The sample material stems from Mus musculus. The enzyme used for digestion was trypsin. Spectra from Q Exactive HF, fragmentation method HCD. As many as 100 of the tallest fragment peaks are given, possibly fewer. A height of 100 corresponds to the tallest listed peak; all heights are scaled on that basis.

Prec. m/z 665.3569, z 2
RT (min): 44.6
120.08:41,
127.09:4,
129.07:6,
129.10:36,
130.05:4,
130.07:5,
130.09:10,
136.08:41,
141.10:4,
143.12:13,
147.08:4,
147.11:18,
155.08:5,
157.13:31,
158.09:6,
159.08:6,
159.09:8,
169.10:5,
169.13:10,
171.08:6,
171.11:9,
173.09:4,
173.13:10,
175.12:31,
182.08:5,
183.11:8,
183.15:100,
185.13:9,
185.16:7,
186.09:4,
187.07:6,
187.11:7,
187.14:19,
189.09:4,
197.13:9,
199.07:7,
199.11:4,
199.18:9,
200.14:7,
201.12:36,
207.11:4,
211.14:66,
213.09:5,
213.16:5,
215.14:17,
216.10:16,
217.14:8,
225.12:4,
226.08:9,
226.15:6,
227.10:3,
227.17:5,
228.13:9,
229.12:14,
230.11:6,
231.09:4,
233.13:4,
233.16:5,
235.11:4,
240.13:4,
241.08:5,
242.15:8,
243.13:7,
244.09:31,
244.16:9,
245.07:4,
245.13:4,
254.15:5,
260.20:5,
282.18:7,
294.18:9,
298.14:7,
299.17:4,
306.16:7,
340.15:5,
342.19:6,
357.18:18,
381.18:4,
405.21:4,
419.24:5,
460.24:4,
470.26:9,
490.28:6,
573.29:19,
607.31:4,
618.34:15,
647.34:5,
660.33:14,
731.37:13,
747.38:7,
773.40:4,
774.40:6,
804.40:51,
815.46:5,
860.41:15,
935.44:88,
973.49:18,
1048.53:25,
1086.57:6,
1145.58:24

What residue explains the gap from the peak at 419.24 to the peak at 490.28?
The gap comes to 71.04. The residue that fits is alanine (A), residue mass 71.04.

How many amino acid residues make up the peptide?
Residue count: 12.

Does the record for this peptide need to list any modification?
No reportable modification.

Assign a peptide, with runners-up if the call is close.
1. AIPLMGEQALMR [99%]

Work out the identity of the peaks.
| m/z | ion |
|---|---|
| 935.44 | y8 |
| 804.40 | y7 |
| 157.13 | a2 |
| 175.12 | y1 |
| 1048.53 | y9 |
| 1145.58 | y10 |
| 573.29 | y10++ |
| 618.34 | y5 |
| 185.13 | b2 |
| 282.18 | b3 |
| 747.38 | y6 |
| 306.16 | y2 |
| 490.28 | y4 |
| 342.19 | internal PLM |
| 158.09 | y1-NH3 |
| 419.24 | y3 |

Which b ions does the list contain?
b2 and b3.

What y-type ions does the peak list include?
y1, y2, y3, y4, y5, y6, y7, y8, y9 and y10.